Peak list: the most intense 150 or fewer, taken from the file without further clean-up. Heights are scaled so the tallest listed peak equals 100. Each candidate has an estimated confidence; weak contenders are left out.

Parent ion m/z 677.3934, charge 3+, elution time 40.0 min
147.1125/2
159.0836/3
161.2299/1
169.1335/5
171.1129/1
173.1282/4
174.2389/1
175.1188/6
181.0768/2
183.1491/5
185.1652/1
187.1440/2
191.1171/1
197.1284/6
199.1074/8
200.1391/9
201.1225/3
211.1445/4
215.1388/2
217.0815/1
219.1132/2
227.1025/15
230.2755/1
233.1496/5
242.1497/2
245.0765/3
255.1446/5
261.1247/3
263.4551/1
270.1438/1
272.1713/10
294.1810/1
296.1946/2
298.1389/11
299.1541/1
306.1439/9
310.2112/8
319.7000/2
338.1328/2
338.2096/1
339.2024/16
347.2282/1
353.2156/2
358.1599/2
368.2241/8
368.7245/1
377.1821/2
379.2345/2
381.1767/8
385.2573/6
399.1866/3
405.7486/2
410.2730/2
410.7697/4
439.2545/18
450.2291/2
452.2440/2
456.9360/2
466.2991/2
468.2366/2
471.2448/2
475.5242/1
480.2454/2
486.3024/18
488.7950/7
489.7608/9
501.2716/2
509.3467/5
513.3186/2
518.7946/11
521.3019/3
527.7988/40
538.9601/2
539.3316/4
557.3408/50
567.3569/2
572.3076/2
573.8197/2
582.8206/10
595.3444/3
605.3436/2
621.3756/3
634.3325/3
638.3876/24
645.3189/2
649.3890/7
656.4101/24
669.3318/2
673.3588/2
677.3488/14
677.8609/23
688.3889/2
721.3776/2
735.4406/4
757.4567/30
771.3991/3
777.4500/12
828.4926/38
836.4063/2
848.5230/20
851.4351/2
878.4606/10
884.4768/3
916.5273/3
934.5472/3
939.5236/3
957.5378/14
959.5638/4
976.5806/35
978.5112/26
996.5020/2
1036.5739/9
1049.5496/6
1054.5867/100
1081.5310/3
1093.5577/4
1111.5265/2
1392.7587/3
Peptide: AKPVLEPLQPEATVATLPR, probability 99%
Modifications: none
Molecular formula: C92H156N24O27
Intensity explained: 72%
Order not shown by the fragments: A1-K2, P3-L5
Matched peaks: int(PV-CO) at 169.1335, int(VA) at 171.1129, int(TV-CO) at 173.1282, y1 at 175.1188, int(PL-CO) at 183.1491, int(TL-CO) at 187.1440, int(PV) at 197.1284, int(EP-CO) at 199.1074, b2 at 200.1391, int(TV) at 201.1225, int(PL) at 211.1445, int(TL) at 215.1388, int(EP) at 227.1025, int(LQ) at 242.1497, y2-NH3 at 255.1446, y2 at 272.1713, int(PEA) at 298.1389, int(PVL) at 310.2112, b6++ at 319.7000, int(PLQ) at 339.2024, b7++ at 368.2241, b7++ M+1 at 368.7245, y7++ at 379.2345, y3 at 385.2573, int(PEAT) at 399.1866, y8-H2O++ at 405.7486, int(PVLE) at 439.2545, y4 at 486.3024, b9++ at 488.7950, b5 at 509.3467, y10-H2O++ at 518.7946, y10++ at 527.7988, y5-H2O at 539.3316, y5 at 557.3408, y11-H2O++ at 582.8206, b6 at 638.3876, int(PVLEPL) at 649.3890, y6 at 656.4101, y13-NH3++ at 688.3889, b7 at 735.4406, y7 at 757.4567, y8 at 828.4926, b8 at 848.5230, y9-H2O at 939.5236, y9 at 957.5378, b9-NH3 at 959.5638, b9 at 976.5806, y10-H2O at 1036.5739, y10 at 1054.5867

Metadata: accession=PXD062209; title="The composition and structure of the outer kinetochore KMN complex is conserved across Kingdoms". Taxon: Arabidopsis thaliana. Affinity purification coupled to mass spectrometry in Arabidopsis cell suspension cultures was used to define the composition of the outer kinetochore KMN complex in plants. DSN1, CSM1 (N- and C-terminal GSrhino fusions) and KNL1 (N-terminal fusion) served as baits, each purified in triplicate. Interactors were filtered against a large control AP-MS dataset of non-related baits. Conditions of this sample: material: cell suspension culture; extract: GSrhino affinity purification, on-bead digest. Proteolytic enzyme: trypsin. Instrument used: Q Exactive.